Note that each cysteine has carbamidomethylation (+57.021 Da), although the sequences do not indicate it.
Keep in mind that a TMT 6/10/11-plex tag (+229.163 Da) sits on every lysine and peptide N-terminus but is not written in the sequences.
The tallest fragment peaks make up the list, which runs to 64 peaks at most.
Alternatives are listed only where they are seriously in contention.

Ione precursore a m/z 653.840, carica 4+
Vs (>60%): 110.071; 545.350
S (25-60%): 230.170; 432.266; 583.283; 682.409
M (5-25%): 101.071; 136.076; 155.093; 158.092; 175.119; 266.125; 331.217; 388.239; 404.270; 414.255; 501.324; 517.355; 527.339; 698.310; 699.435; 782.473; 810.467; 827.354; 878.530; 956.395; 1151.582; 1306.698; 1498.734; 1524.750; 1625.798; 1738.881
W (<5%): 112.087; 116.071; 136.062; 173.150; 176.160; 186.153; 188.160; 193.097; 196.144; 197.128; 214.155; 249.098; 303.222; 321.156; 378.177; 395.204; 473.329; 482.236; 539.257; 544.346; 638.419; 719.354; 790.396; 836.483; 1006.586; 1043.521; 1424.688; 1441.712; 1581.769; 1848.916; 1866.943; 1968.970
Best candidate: TTIHQLTM(ox)QKEEDTSGYR
Reliability: 0.99
Modified residues: oxidation on M8; Molecular formula: C105[13C]8H184N28[15N]2O38S; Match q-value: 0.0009; Neutral mass: 2611.331 Da; Order not shown by the fragments: L6-M8, Q9-K10, G16-Y17
Assignments:
101.07 → Q immonium
110.07 → H immonium
112.09 → R-NH3 immonium
136.08 → Y immonium
158.09 → y1-NH3
175.12 → y1
230.17 → intact tag
266.13 → HQ internal
303.22 → a1
321.16 → y2-NH3
331.22 → b1
378.18 → y3-NH3
395.20 → y3
404.27 → a2
414.26 → b2-H2O
432.27 → b2
482.24 → y4
517.36 → a3
527.34 → b3-H2O
545.35 → b3
583.28 → y5
682.41 → b4
698.31 → y6
782.47 → a5
810.47 → b5
827.35 → y7
956.40 → y8
1006.59 → b7-H2O
1424.69 → y10-NH3
1441.71 → y10
1524.75 → y11-CH4SO
1625.80 → y12-CH4SO
1738.88 → y13-CH4SO
1866.94 → y14-CH4SO

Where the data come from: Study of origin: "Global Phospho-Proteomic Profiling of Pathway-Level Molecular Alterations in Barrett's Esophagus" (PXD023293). Biological source: Homo sapiens. Sample conditions: material: esophageal biopsy; multiplexed: Barrett's esophagus, paired adjacent normal and non-Barrett's control biopsies. Enzymatic digestion was performed using trypsin. Analysis was carried out on Q Exactive HF-X. The peak lists were processed by MaxQuant, which moves fragments of known charge to their 1+ m/z.